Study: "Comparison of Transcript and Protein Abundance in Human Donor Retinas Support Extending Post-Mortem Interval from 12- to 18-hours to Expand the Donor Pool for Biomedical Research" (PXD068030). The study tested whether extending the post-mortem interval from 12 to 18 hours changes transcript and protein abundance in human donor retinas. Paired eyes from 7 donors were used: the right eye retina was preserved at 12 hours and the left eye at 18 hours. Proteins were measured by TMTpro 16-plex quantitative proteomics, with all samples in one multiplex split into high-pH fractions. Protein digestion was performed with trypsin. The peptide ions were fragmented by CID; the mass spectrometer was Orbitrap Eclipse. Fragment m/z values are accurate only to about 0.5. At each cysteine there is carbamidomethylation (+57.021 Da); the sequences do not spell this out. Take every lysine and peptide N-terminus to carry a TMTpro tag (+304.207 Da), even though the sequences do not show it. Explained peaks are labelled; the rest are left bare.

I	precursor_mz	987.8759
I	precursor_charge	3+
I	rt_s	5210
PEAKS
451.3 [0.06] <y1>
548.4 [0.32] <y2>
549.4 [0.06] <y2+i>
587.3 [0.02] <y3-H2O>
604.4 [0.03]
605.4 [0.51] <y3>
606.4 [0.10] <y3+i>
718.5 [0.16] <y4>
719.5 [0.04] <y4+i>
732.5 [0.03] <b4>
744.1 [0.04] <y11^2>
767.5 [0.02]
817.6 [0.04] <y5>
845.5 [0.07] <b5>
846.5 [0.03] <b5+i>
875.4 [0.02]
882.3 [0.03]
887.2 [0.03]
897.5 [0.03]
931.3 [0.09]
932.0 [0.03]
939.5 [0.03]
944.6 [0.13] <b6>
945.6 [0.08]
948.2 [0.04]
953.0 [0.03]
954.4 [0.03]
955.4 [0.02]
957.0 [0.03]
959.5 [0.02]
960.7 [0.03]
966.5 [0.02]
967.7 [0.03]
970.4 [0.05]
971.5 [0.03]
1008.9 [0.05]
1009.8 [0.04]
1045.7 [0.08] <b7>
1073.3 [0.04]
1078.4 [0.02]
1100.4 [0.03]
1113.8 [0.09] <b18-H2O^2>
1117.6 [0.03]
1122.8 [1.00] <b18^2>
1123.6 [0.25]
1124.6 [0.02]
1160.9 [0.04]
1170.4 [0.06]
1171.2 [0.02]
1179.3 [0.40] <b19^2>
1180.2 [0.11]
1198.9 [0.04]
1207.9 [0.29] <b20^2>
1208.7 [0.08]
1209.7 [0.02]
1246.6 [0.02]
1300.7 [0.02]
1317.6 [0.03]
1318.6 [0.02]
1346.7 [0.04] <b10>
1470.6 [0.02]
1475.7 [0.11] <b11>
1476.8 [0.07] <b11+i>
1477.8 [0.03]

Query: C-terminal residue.
K, that is, lysine.

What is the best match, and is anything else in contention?
AQVEIVTDGEEPAEMIQVLGPK (99%)

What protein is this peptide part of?
Macrophage-capping protein (CAPG, P40121), residues 206 to 227.

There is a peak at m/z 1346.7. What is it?
That's b10 at m/z 1346.7, in other words the first 10 residues (AQVEIVTDGE), charge 1+.

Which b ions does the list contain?
b4, b5, b6, b7, b10, b11, b18, b19 and b20.